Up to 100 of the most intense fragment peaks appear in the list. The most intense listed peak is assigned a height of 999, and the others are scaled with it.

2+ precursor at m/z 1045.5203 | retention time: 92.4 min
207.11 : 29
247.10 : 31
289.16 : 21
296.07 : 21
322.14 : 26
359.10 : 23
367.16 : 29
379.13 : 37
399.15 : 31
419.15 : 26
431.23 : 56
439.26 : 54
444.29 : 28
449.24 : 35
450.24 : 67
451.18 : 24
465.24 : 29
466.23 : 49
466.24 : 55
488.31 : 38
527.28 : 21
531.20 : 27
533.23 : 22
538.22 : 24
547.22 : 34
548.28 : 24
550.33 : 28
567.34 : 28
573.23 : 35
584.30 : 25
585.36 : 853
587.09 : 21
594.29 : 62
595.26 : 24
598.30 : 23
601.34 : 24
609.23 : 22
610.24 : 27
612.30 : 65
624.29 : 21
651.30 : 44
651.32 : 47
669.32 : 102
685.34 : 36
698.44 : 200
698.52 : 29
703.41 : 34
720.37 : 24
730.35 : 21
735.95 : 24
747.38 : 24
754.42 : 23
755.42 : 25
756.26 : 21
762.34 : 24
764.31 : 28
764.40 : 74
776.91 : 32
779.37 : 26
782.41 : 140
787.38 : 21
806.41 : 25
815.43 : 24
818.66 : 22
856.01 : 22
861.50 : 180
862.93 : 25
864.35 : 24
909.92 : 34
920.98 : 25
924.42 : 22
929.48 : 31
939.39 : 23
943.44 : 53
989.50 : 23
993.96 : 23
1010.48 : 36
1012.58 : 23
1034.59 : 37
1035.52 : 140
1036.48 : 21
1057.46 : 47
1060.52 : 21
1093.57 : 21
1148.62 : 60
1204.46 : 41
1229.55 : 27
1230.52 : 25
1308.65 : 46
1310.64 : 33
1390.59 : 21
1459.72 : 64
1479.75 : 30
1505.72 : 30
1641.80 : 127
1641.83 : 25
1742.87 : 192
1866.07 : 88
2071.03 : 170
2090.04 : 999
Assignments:
488.31 → y4
585.36 → y5
698.44 → y6
861.50 → y7
1148.62 → y10
1308.65 → y11
1641.83 → y14
1742.87 → y15
449.24 → b4
612.30 → b5
669.32 → b6
782.41 → b7
1057.46 → b9
1229.55 → b11
1505.72 → b13
567.34 → y5-H2O
862.93 → y15-H2O 2+
431.23 → b4-H2O
594.29 → b5-H2O
651.32 → b6-H2O
764.40 → b7-H2O
924.42 → b8-H2O
207.11 → a2
754.42 → a7
2090.04 → precursor
322.14 → int TYG
439.26 → int IPEV
451.18 → int DTAY
Proposed sequence: SFLTYGLC(cam)DTAYIPEVLK [strong]
PTMs: carbamidomethylation on C8 | Bond coverage: 11 of 17 | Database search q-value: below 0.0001 | Neutral mass: 2089.026 Da | Order taken from the database: S1-L3, T10-A11, E15-K18

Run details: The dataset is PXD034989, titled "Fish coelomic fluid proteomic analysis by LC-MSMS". Enzyme: trypsin. The spectra were recorded on timsTOF Pro.